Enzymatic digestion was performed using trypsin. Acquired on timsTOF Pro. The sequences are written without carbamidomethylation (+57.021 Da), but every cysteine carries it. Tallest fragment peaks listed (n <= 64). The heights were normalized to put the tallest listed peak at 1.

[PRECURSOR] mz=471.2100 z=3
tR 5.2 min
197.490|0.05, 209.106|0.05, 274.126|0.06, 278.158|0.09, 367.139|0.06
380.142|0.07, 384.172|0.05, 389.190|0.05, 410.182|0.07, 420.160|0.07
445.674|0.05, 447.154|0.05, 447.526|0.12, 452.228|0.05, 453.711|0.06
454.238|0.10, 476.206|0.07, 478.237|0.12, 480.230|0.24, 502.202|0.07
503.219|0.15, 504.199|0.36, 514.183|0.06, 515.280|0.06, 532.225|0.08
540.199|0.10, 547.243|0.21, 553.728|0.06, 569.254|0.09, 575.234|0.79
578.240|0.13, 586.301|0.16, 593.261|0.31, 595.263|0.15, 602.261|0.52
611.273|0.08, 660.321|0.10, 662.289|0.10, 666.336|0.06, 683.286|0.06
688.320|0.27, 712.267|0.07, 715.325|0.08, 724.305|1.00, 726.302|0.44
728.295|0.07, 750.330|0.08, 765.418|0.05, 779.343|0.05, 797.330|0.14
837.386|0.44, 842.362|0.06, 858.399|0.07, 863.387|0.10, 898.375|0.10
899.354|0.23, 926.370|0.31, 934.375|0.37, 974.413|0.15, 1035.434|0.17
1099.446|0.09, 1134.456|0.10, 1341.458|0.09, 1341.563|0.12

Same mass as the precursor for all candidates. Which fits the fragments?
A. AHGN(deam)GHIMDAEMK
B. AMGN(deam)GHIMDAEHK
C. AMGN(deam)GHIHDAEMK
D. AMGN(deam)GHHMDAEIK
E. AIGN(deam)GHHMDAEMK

A - AHGN(deam)GHIMDAEMK. For the b and y ions, the match counts are 13 for A, 0 for B, 7 for C, 0 for D and 9 for E.

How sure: highly likely, 90%
Explained peaks:
724.31,y6
575.23,b6
602.26,y11++
837.39,y7
934.38,b9
593.26,y5
688.32,b7
547.24,a6
503.22,b10++
478.24,y4
662.29,y12-NH3++
1134.46,b11
660.32,a7
278.16,y2
410.18,b8++
420.16,b5-H2O
367.14,internal-HGN(deam)G
389.19,y3-H2O
209.11,b2
447.15,internal-MDAE